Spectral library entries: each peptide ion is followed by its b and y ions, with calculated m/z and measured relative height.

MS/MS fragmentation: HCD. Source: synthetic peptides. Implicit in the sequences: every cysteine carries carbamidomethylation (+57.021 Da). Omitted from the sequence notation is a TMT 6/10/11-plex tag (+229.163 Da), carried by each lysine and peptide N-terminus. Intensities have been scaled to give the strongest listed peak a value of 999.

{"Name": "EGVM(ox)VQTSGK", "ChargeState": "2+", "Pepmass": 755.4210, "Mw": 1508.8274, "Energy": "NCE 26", "peaks": {"359.213": [999, "b1"],"376.276": [410, "y1"],"416.234": [170, "b2"],"433.297": [370, "y2"],"515.303": [779, "b3"],"520.329": [480, "y3"],"621.377": [829, "y4"],"662.338": [430, "b4"],"749.435": [849, "y5"],"761.406": [709, "b5"],"848.504": [450, "y6"],"889.465": [490, "b6"],"990.513": [290, "b7"],"995.539": [519, "y7"],"1077.545": [280, "b8"],"1134.566": [190, "b9"],"1151.629": [689, "y9"]}}

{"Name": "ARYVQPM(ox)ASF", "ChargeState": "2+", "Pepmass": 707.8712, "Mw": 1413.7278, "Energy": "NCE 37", "peaks": {"166.086": [303, "y1"],"253.118": [316, "y2"],"301.207": [38, "b1"],"324.155": [38, "y3"],"424.253": [860, "b5^2"],"457.308": [114, "b2"],"471.191": [13, "y4"],"472.779": [936, "b6^2"],"546.297": [683, "b7^2"],"568.244": [89, "y5"],"581.816": [126, "b8^2"],"620.372": [89, "b3"],"625.332": [89, "b9^2"],"719.440": [291, "b4"],"847.499": [999, "b5"],"944.552": [51, "b6"],"1091.587": [38, "b7"],"1162.624": [13, "b8"]}}

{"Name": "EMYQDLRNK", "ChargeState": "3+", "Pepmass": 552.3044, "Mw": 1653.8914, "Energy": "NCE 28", "peaks": {"323.714": [20, "y3^2"],"359.213": [100, "b1"],"376.276": [80, "y1"],"380.256": [999, "y4^2"],"490.253": [100, "b2"],"490.319": [120, "y2"],"583.330": [30, "y7^2"],"648.850": [50, "y8^2"],"653.317": [80, "b3"],"759.504": [10, "y4"],"781.375": [40, "b4"],"874.531": [80, "y5"],"896.402": [420, "b5"],"1009.486": [20, "b6"]}}

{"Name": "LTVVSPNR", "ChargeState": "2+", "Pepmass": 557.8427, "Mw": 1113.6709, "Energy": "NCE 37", "peaks": {"175.119": [999, "y1"],"343.254": [636, "b1"],"386.215": [182, "y3"],"444.302": [409, "b2"],"473.247": [182, "y4"],"543.370": [726, "b3"],"572.315": [227, "y5"],"642.439": [726, "b4"],"671.383": [227, "y6"],"729.471": [772, "b5"],"772.431": [863, "y7"]}}

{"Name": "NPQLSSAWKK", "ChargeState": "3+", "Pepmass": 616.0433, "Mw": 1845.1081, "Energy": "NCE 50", "peaks": {"344.213": [999, "b1"],"367.270": [20, "y2^2"],"376.276": [529, "y1"],"441.266": [130, "b2"],"460.310": [20, "y3^2"],"495.829": [20, "y4^2"],"539.345": [10, "y5^2"],"569.324": [340, "b3"],"582.861": [30, "y6^2"],"639.403": [20, "y7^2"],"682.409": [100, "b4"],"703.432": [10, "y8^2"],"733.534": [100, "y2"],"769.441": [70, "b5"],"856.473": [50, "b6"],"919.613": [50, "y3"],"927.510": [30, "b7"],"1077.682": [30, "y5"],"1164.714": [40, "y6"],"1277.798": [20, "y7"]}}

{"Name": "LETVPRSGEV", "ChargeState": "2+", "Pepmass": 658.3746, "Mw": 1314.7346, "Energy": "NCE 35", "peaks": {"118.086": [30, "y1"],"343.254": [320, "b1"],"391.182": [20, "y4"],"463.287": [290, "b6^2"],"472.297": [380, "b2"],"506.803": [70, "b7^2"],"535.314": [40, "b8^2"],"573.345": [440, "b3"],"599.835": [509, "b9^2"],"672.413": [999, "b4"],"743.405": [90, "y7"],"844.452": [370, "y8"],"973.495": [370, "y9"]}}

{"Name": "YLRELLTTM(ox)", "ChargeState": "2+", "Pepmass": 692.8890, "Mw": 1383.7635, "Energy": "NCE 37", "peaks": {"166.053": [999, "y1"],"267.101": [636, "y2"],"368.149": [68, "y3"],"393.234": [431, "b1"],"396.234": [704, "b4^2"],"452.776": [726, "b5^2"],"506.318": [409, "b2"],"509.318": [954, "b6^2"],"559.842": [999, "b7^2"],"610.366": [885, "b8^2"],"662.419": [204, "b3"],"791.461": [227, "b4"],"879.460": [45, "y7"],"904.545": [340, "b5"],"992.544": [68, "y8"],"1017.629": [431, "b6"],"1118.677": [295, "b7"],"1219.725": [68, "b8"]}}

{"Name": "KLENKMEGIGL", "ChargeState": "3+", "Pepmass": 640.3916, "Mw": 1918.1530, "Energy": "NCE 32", "peaks": {"132.102": [266, "y1"],"189.123": [632, "y2"],"294.218": [433, "b1^2"],"302.207": [100, "y3"],"350.760": [333, "b2^2"],"415.281": [732, "b3^2"],"472.302": [233, "b4^2"],"587.428": [166, "b1"],"650.931": [333, "b5^2"],"716.452": [300, "b6^2"],"780.973": [500, "b7^2"],"809.484": [999, "b8^2"],"829.555": [100, "b3"],"866.026": [266, "b9^2"],"894.536": [200, "b10^2"],"943.598": [67, "b4"],"976.570": [100, "y7"],"1090.613": [166, "y8"],"1219.655": [100, "y9"],"1332.740": [100, "y10"]}}

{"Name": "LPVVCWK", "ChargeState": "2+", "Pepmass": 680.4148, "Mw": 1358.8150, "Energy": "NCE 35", "peaks": {"343.254": [999, "b1"],"376.276": [180, "y1"],"411.231": [20, "y4^2"],"440.307": [40, "b2"],"509.291": [120, "y6^2"],"539.375": [90, "b3"],"562.355": [170, "y2"],"638.444": [80, "b4"],"722.386": [250, "y3"],"798.474": [40, "b5"],"821.454": [160, "y4"],"920.523": [30, "y5"],"984.554": [10, "b6"],"1017.575": [639, "y6"]}}

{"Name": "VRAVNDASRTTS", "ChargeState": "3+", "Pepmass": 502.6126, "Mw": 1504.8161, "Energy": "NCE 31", "peaks": {"106.050": [100, "y1"],"207.098": [120, "y2"],"243.174": [110, "b2^2"],"278.692": [30, "b3^2"],"328.226": [30, "b4^2"],"329.239": [40, "b1"],"385.248": [100, "b5^2"],"442.761": [999, "b6^2"],"464.246": [70, "y4"],"478.280": [150, "b7^2"],"521.796": [130, "b8^2"],"551.278": [250, "y5"],"622.315": [919, "y6"],"737.342": [240, "y7"],"851.385": [300, "y8"],"1021.491": [60, "y10"]}}

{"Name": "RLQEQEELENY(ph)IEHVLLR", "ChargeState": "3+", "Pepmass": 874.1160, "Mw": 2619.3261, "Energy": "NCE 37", "peaks": {"175.119": [430, "y1"],"193.639": [40, "b1^2"],"288.203": [150, "y2"],"314.211": [60, "b3^2"],"319.211": [100, "y5^2"],"378.732": [200, "b4^2"],"383.732": [10, "y6^2"],"386.271": [100, "b1"],"401.287": [330, "y3"],"440.274": [30, "y7^2"],"442.761": [180, "b5^2"],"499.355": [30, "b2"],"500.355": [280, "y4"],"507.283": [410, "b6^2"],"561.789": [40, "y8^2"],"571.804": [999, "b7^2"],"618.810": [70, "y9^2"],"627.414": [40, "b3"],"628.346": [300, "b8^2"],"637.414": [430, "y5"],"683.332": [30, "y10^2"],"692.867": [420, "b9^2"],"739.874": [30, "y11^2"],"749.889": [340, "b10^2"],"756.457": [90, "b4"],"766.457": [350, "y6"],"871.403": [170, "b11^2"],"879.541": [220, "y7"],"884.515": [50, "b5"],"927.945": [30, "b12^2"],"992.467": [80, "b13^2"],"1013.558": [80, "b6"],"1060.996": [40, "b14^2"],"1061.496": [30, "y16^2"],"1110.530": [30, "b15^2"],"1122.571": [90, "y8"],"1142.600": [160, "b7"],"1223.615": [20, "b17^2"],"1236.614": [120, "y9"],"1255.684": [40, "b8"],"1365.656": [30, "y10"],"1384.727": [40, "b9"],"1478.740": [50, "y11"],"1498.770": [20, "b10"]}}

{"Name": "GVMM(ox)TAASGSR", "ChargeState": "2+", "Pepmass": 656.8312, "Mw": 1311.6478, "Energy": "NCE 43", "peaks": {"175.119": [959, "y1"],"262.151": [100, "y2"],"287.192": [889, "b1"],"319.172": [280, "y3"],"386.260": [999, "b2"],"406.204": [170, "y4"],"477.242": [130, "y5"],"517.301": [649, "b3"],"548.279": [889, "y6"],"649.326": [609, "y7"],"664.336": [80, "b4"],"765.384": [60, "b5"],"836.421": [30, "b6"]}}

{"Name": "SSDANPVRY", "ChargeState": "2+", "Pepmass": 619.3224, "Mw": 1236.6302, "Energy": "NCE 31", "peaks": {"182.081": [20, "y1"],"317.202": [80, "b1"],"338.182": [40, "y2"],"404.234": [30, "b2"],"519.261": [969, "b3"],"528.785": [470, "b8^2"],"534.303": [130, "y4"],"590.298": [160, "b4"],"648.346": [50, "y5"],"704.341": [949, "b5"],"719.383": [999, "y6"],"801.394": [40, "b6"],"834.410": [40, "y7"],"900.462": [140, "b7"],"921.442": [110, "y8"]}}